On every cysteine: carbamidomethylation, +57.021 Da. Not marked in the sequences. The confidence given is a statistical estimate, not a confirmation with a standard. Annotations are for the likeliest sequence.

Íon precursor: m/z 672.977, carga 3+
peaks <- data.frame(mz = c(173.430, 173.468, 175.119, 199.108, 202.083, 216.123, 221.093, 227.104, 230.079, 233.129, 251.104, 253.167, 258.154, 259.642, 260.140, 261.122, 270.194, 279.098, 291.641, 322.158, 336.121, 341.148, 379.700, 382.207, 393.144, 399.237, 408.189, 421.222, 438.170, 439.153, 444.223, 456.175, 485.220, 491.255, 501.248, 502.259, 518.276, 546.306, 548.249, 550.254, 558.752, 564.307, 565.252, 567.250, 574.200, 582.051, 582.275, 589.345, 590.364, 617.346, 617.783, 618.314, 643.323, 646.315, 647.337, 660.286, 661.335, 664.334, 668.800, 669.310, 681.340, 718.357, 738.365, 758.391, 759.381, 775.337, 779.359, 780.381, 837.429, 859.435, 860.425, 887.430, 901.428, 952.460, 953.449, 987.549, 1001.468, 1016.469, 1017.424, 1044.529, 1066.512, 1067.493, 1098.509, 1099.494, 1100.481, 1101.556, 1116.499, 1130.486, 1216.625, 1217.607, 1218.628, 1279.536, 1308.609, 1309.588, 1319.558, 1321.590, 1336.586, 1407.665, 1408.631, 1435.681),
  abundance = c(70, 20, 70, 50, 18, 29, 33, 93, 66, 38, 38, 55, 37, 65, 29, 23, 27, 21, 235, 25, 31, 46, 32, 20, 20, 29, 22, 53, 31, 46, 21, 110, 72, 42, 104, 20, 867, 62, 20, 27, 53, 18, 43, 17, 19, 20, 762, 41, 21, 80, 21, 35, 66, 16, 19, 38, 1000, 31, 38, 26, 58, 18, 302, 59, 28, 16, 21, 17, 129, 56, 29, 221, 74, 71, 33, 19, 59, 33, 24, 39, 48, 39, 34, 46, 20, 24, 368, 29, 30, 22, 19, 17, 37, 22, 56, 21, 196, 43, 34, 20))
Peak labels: {"b5": 661.335, "y4-CH4SO": 518.276, "y4": 582.275, "b9": 1116.499, "y6": 738.365, "y4^2": 291.641, "b7": 887.430, "b11": 1336.586, "y7-CH4SO": 837.429, "internal DPEN": 456.175, "b8^2": 501.248, "internal PE": 227.104, "y5-CH4SO": 617.346, "y7": 901.428, "y3": 485.220, "y8-CH4SO": 952.460, "y1": 175.119, "internal ND": 230.079, "b5-H2O": 643.323, "y4-CH4SO^2": 259.642, "b4": 546.306, "b6": 758.391, "b8": 1001.468, "y5": 681.340, "a7": 859.435, "b11-NH3": 1319.558, "b2-NH3": 253.167, "b9^2": 558.752, "y3-CH4SO": 421.222, "internal PE-CO": 199.108, "internal PEN": 341.148, "b9-NH3": 1099.494, "a12": 1407.665, "y4-NH3": 565.252, "b11^2": 668.800, "internal DY-CO": 251.104, "b11-NH3^2": 660.286, "b9-H2O": 1098.509, "internal YG": 221.093, "y8": 1016.469, "b6^2": 379.700, "internal DYG": 336.121, "b3": 399.237, "y9": 1130.486, "b2": 270.194, "y2": 322.158, "b7^2": 444.223, "internal DY": 279.098, "b12": 1435.681, "internal NDY": 393.144, "b3-NH3": 382.207, "internal REFD": 548.249, "internal ND-CO": 202.083}
Leading candidate: LREFDPENDYGVPYM(+15.99)R
Conf.: firm
Formula: C89H129N23O29S | Intensity explained: 83% | Cleavages seen: 14 of 15 | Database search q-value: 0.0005 | Measured neutral mass: 2015.909 Da

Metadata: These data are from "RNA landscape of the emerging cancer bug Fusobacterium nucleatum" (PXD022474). Source species: Fusobacterium nucleatum subsp. nucleatum ATCC 23726. Sample details: strain: ATCC 23726. Proteins were subjected to digestion with trypsin. Acquisition details: instrument Orbitrap Fusion, fragmentation HCD.